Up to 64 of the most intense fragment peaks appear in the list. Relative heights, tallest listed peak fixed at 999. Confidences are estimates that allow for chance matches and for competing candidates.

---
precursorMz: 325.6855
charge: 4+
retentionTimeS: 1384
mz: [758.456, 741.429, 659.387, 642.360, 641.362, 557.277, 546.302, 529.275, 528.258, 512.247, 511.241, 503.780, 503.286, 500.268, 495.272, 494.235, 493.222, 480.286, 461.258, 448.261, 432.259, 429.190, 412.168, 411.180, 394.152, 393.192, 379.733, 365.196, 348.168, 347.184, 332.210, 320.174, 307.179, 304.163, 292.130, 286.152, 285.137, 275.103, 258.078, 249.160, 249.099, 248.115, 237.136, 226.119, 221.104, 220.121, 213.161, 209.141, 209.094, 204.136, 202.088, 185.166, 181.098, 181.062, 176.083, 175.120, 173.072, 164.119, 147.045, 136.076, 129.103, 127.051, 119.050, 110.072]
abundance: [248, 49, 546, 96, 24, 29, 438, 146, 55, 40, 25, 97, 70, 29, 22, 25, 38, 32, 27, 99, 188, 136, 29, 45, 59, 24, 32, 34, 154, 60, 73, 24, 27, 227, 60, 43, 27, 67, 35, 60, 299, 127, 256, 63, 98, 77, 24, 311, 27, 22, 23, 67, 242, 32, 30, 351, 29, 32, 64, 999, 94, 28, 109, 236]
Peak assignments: 175.120 y1 +R, 304.163 y2 +E, 432.259 y3 +K, 546.302 y4 +N, 659.387 y5 +I, 758.456 y6 +V, 379.733 y6++, 448.261 y7++ +H, 286.152 y2-H2O, 529.275 y4-NH3, 642.360 y5-NH3, 741.429 y6-NH3, 503.286 y8-H2O++, 503.780 y8-NH3++, 249.160 a2, 185.166 internal-VI-CO, 209.141 internal-HV-CO, 213.161 internal-VI, 237.136 internal-HV, 292.130 internal-YQ, 365.196 internal-QHV, 429.190 internal-YQH, 528.258 internal-YQHV, 110.072 Imm-H, 136.076 Imm-Y
Interpretation: IYQHVINKER
Confidence: confident, 99%
Monoisotopic mass: 1298.7095 Da
Backbone bonds with an ion: 7 of 9

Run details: Sample source (organism): Homo sapiens. Proteins were subjected to digestion with trypsin. Acquired with HCD fragmentation.